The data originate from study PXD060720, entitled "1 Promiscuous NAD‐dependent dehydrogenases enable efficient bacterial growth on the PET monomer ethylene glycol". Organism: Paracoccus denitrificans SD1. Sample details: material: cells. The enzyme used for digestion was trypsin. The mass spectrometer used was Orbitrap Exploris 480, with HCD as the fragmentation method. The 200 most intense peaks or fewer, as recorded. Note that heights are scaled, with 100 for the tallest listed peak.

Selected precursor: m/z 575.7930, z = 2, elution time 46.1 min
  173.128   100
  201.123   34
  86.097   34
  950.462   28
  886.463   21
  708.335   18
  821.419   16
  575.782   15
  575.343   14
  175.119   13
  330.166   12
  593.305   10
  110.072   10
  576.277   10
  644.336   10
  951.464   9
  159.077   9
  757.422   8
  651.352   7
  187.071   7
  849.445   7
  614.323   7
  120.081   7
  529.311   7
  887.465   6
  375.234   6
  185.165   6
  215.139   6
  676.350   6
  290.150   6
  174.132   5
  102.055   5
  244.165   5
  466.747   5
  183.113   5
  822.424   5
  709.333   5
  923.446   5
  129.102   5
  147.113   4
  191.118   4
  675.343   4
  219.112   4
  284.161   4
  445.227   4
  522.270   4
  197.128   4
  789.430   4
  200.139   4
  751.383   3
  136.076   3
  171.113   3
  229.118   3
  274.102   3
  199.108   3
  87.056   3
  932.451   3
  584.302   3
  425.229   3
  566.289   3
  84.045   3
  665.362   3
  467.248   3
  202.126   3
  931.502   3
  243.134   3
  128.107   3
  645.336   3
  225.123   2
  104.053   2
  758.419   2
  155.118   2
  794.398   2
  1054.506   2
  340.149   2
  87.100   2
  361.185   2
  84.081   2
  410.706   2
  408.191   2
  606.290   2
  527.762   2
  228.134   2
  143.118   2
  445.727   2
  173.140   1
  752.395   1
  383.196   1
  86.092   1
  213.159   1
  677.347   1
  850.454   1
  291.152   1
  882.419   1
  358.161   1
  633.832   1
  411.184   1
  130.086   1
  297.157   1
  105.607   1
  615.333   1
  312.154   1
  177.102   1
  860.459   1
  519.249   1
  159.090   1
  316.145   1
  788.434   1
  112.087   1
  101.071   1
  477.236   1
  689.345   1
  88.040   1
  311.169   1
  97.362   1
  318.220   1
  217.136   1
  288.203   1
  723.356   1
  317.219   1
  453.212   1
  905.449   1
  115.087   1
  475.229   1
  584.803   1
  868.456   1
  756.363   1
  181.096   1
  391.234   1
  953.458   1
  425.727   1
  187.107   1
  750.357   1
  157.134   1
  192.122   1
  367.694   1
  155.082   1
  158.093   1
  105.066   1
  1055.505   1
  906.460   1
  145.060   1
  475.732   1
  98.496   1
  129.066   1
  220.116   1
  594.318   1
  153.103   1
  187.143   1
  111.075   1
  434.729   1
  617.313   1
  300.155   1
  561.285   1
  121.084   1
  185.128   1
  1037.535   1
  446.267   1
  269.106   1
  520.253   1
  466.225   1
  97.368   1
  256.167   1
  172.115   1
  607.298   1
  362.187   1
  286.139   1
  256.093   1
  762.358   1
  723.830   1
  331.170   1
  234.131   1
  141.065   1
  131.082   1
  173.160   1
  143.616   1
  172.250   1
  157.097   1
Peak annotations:
| m/z | ion |
|---|---|
| 175.119 | y1 |
| 288.203 | y2 |
| 375.234 | y3 |
| 522.270 | y4 |
| 593.305 | y5 |
| 297.157 | y5++ |
| 708.335 | y6 |
| 821.419 | y7 |
| 950.462 | y8 |
| 201.123 | b2 |
| 330.166 | b3 |
| 158.093 | y1-NH3 |
| 529.311 | y5-CH4SO |
| 644.336 | y6-CH4SO |
| 757.422 | y7-CH4SO |
| 886.463 | y8-CH4SO |
| 932.451 | y8-H2O |
| 183.113 | b2-H2O |
| 312.154 | b3-H2O |
| 173.128 | a2 |
| 215.139 | int IE-CO |
| 225.123 | int IE-H2O |
| 229.118 | int LD |
| 243.134 | int IE |
| 300.155 | int LDA |
| 340.149 | int ELD-H2O |
| 358.161 | int ELD |
| 84.045 | immonium E-H2O |
| 86.097 | immonium L/I |
| 88.040 | immonium D |
| 102.055 | immonium E |
| 104.053 | immonium M |
| 112.087 | immonium R-NH3 |
| 87.100 | immonium L/I iso1 |
| 174.132 | a2 iso1 |
| 202.126 | b2 iso1 |
| 331.170 | b3 iso1 |
| 645.336 | y6-CH4SO iso1 |
| 709.333 | y6 iso1 |
| 758.419 | y7-CH4SO iso1 |
| 822.424 | y7 iso1 |
| 887.465 | y8-CH4SO iso1 |
| 951.464 | y8 iso1 |
Assignment: SIELDAM[+15.9949]SLR, confident
Chemical formula: C47H83N13O18S
Calculated monoisotopic mass: 1149.5700 Da
Explained intensity: 57%
Cleavages seen: 8 of 9
Protein: Histone family protein nucleoid-structuring protein H-NS (Pden_2782, A1B5S2)
Residues: 2-11
Protein's organism: Paracoccus denitrificans
Order taken from the database: S1-I2
Apparently also in the isolation window: DASGEVLTAMHPDQVR [z=3] - b2 187.071, b3 274.102, y5 614.323, y6 751.383, y7 882.419, y8 953.458, y9 1054.506